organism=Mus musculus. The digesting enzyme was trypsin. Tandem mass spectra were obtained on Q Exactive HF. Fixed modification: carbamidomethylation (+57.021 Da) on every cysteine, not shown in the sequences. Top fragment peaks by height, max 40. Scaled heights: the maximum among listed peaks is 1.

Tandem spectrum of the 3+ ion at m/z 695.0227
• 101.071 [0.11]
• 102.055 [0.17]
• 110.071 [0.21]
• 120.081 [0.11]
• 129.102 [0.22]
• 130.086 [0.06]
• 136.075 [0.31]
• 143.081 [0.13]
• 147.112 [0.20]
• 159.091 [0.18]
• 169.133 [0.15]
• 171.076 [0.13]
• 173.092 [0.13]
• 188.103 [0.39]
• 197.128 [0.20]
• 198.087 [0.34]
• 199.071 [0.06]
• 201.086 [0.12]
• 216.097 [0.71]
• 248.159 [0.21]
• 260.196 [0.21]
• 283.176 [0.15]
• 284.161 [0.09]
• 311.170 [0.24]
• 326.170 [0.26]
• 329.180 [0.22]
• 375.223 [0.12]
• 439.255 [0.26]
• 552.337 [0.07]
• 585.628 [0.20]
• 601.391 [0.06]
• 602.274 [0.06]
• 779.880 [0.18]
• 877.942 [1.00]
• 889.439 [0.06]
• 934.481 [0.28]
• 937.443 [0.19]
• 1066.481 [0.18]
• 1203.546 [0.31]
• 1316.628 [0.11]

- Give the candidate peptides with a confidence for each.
  1. NTLPVELLHESELSGSETK (99%)

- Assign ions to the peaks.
  Imm-E = 102.06; Imm-H = 110.07; y1-H2O = 129.10; y1-NH3 = 130.09; y1 = 147.11; internal PV-CO = 169.13; a2 = 188.10; internal PV = 197.13; b2-H2O = 198.09; b2-NH3 = 199.07; b2 = 216.10; y2 = 248.16; b3-H2O = 311.17; internal PVE = 326.17; b3 = 329.18; internal LPVE = 439.26; internal PVELL = 552.34; y16+++ = 585.63; y11++ = 602.27; y14++ = 779.88; y16++ = 877.94; y17++ = 934.48; y9 = 937.44; y10 = 1066.48; y11 = 1203.55; y12 = 1316.63